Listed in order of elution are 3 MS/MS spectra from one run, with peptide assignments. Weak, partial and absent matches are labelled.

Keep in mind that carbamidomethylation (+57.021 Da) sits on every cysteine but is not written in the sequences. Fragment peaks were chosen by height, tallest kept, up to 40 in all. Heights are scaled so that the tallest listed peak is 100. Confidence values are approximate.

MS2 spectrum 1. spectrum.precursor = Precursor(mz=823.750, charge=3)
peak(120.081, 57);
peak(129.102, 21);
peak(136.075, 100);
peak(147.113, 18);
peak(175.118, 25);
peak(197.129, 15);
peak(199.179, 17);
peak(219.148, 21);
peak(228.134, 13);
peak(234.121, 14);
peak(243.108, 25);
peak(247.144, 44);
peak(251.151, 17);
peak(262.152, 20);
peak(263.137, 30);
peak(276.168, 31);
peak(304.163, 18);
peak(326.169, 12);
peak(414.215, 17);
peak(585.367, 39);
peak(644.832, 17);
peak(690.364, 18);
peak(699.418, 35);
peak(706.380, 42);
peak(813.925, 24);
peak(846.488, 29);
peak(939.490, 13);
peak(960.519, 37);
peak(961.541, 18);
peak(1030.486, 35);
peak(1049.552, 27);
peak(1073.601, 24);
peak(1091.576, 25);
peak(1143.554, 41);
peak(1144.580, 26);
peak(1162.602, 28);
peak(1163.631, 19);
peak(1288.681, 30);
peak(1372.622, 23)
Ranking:
#1 KGWEVVESDLYAMNFNPLISR at M+1 (prob. 99%)
Precursor neutral mass: 2468.228 Da (M+1 peak)
Order not fixed by the main ion series: K1-D9, P17-I19
Annotation:
136.075,imm. Y
120.081,imm. F
1143.554,b10
585.367,y5
960.519,y8
699.418,y6
1030.486,b9
846.488,y7
1162.602,y10
1144.580,y10-H2O
1091.576,y9
175.118,y1
262.152,y2

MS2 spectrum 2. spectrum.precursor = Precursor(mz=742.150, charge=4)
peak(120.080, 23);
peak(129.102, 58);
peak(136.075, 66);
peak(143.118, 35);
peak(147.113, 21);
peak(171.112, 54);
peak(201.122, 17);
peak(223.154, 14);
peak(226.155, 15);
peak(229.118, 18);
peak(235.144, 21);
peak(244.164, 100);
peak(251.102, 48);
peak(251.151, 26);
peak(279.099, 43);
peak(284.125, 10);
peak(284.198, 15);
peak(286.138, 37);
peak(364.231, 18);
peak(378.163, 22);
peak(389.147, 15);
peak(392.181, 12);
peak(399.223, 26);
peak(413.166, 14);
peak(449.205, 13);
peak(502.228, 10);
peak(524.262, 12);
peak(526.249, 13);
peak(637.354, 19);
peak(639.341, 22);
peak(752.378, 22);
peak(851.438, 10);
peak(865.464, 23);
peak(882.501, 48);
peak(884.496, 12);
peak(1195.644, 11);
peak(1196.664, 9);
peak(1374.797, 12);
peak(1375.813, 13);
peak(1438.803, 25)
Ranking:
#1 LGLDYVDLCIIHIPIAM(ox)KPGEELLPK at M+2 (prob. 75%)
#2 LGLDYVDLCIIHIP(ox)IAMKPGEELLPK at M+2 (prob. 15%)
Precursor neutral mass: 2964.571 Da (M+2 peak)
Annotation (best match):
244.164,y2
136.075,imm. Y
129.102,y1-H2O
171.112,b2
251.102,DY-CO internal
882.501,y8
279.099,DY internal
286.138,GLD internal
143.118,a2
251.151,IH internal
399.223,b4
1438.803,y13
865.464,y8-NH3
378.163,DYV internal
147.113,y1
229.118,LD internal
364.231,IIH internal
201.122,LD-CO internal
284.198,b3
226.155,y2-H2O
389.147,DLC internal
223.154,IH-CO internal
413.166,PGEE internal
449.205,GLDY internal
526.249,PGEEL internal
1374.797,y13-CH4SO
524.262,CIIH internal
392.181,LDY internal
284.125,PGE internal

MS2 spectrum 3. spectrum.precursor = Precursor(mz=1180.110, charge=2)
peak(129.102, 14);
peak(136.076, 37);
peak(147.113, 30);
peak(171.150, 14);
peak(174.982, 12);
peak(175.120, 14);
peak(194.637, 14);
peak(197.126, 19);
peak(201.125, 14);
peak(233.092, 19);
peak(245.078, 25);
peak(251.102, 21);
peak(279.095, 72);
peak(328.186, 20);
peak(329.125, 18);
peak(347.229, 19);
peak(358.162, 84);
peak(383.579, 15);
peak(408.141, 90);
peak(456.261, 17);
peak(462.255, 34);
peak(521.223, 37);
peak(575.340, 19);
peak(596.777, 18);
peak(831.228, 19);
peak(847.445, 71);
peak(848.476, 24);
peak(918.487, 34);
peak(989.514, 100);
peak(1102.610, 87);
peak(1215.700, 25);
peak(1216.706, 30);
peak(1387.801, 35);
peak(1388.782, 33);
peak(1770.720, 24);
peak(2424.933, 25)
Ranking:
#1 YDELYSSLTALLAAGSQLDTVK at M+1 (prob. 99%)
Precursor neutral mass: 2358.205 Da (M+1 peak)
Order not fixed by the main ion series: Y1-D2, Y5-A10, L12-A13, G15-Q17, T20-V21
Annotation:
408.141,b3
1102.610,y11
358.162,DEL internal
279.095,b2
847.445,y8
521.223,b4
136.076,imm. Y
918.487,y9
462.255,y4
147.113,y1
1216.706,y12 isotope
245.078,DE internal
1215.700,y12
251.102,a2
347.229,y3
575.340,y5
129.102,y1-H2O
201.125,SL internal

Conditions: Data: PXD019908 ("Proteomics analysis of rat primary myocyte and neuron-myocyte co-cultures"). The sample was taken from Rattus norvegicus. The study asks how sympathetic neurons affect cardiomyocyte network dynamics and conduction, using neonatal rat cardiomyocyte monocultures and sympathetic stellate neuron–cardiomyocyte co-cultures. Label-free proteomics compared co-cultures with myocyte monocultures. Only the co-culture runs are in this set. The sample was digested using trypsin. The measurements were made on Q Exactive.